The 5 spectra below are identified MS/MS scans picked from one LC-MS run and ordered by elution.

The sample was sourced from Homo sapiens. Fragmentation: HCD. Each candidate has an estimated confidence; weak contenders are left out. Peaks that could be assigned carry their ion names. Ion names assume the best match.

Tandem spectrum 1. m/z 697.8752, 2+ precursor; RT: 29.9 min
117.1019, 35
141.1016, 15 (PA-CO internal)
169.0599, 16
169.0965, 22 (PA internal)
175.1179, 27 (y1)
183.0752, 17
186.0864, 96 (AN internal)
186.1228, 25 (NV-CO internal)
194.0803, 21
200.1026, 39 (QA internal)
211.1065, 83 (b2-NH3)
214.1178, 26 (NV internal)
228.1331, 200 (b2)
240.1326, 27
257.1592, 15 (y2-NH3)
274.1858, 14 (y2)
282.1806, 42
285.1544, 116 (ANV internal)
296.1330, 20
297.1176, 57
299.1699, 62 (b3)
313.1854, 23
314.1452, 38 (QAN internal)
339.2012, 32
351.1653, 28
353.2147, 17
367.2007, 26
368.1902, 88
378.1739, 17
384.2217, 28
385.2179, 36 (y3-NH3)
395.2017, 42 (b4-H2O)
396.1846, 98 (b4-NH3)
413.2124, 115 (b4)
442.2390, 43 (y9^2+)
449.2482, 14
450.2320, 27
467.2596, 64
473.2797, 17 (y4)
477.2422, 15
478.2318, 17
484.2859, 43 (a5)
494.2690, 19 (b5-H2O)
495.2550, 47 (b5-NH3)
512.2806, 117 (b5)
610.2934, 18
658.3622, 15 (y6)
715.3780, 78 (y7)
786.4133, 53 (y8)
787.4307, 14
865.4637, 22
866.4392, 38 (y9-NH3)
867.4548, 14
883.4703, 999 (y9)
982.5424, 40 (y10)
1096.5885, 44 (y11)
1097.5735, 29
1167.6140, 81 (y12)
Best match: VQANVPAGGQAQVR
Match confidence: 0.99
Protein: EEF1A lysine methyltransferase 3 (EEF1AKMT3, Q96AZ1)
Order not shown by the fragments: V1-Q2, G9-Q10, A11-Q12

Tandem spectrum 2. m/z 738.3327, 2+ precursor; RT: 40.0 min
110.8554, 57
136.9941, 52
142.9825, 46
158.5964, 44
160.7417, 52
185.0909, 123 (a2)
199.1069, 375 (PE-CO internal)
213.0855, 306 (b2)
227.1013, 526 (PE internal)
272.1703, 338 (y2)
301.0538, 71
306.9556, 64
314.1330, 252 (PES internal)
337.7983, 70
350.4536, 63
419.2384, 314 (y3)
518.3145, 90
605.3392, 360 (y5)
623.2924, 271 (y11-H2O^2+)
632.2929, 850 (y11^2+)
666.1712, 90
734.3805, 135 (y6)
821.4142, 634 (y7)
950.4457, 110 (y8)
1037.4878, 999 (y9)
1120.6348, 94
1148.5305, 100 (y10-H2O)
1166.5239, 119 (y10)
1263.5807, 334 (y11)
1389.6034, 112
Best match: PDPESESESVFPR
Match confidence: 0.99
Protein: EEF1A lysine methyltransferase 3 (EEF1AKMT3, Q96AZ1)
Order not shown by the fragments: P1-D2, S9-V10, P12-R13

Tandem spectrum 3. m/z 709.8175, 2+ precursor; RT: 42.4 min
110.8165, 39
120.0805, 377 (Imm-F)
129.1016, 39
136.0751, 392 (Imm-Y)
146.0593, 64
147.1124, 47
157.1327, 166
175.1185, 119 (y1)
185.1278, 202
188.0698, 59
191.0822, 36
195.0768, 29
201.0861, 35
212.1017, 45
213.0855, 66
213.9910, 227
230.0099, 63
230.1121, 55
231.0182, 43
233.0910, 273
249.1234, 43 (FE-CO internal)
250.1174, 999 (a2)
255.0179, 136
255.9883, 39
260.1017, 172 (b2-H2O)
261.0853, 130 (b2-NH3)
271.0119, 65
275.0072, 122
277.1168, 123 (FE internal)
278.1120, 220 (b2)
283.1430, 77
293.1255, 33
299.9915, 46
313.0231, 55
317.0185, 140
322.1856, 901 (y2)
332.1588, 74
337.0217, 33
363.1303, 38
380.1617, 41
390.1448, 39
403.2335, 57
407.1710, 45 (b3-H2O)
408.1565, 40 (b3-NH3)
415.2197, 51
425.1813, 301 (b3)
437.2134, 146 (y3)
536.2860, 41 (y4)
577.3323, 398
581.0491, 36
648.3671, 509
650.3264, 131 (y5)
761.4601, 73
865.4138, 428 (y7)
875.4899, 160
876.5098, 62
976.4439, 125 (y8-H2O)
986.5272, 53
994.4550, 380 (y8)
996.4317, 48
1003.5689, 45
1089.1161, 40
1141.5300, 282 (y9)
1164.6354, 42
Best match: NYFESQNVDFR
Match confidence: 0.99
Protein: EEF1A lysine methyltransferase 3 (EEF1AKMT3, Q96AZ1)
Order not shown by the fragments: N1-Y2, S5-Q6

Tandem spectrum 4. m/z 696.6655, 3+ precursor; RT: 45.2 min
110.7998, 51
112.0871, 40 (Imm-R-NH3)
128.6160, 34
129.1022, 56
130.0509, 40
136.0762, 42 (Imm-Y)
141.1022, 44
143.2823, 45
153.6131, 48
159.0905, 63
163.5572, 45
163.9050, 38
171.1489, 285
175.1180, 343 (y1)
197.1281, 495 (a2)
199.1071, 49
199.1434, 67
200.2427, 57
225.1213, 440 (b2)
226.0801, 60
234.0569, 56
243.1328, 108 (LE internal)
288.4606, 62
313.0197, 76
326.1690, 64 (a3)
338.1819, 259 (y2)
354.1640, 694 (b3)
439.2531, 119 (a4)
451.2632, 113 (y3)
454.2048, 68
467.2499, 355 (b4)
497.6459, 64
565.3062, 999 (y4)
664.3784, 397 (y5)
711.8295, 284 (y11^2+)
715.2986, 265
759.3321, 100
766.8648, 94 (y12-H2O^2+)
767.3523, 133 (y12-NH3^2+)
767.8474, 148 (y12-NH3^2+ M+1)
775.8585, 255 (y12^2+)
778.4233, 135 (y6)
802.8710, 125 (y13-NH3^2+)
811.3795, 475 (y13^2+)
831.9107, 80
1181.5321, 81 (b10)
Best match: [Gln->pyro-Glu]-QLELAQRDEDENVNIYR
Match confidence: 0.99
Protein: EEF1A lysine methyltransferase 3 (EEF1AKMT3, Q96AZ1)
Order not shown by the fragments: Q1-L2, R7-D10

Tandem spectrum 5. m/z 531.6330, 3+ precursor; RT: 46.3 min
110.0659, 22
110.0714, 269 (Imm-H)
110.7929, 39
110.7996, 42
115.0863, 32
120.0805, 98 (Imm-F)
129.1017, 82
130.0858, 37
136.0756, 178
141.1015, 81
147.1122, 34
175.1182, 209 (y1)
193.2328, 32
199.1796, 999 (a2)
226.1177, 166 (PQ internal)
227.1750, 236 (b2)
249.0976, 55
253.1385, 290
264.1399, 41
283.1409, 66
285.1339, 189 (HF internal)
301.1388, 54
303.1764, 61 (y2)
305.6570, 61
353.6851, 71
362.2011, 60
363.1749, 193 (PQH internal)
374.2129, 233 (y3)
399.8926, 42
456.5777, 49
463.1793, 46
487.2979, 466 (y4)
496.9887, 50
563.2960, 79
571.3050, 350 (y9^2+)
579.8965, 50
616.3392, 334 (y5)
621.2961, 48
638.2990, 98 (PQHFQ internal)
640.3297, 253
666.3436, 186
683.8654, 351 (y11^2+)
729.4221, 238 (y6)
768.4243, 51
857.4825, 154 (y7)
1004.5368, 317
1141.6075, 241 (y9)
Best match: LLPQHFQLELAQR
Match confidence: 0.99
Protein: EEF1A lysine methyltransferase 3 (EEF1AKMT3, Q96AZ1)
Order not shown by the fragments: P3-Q4, H5-F6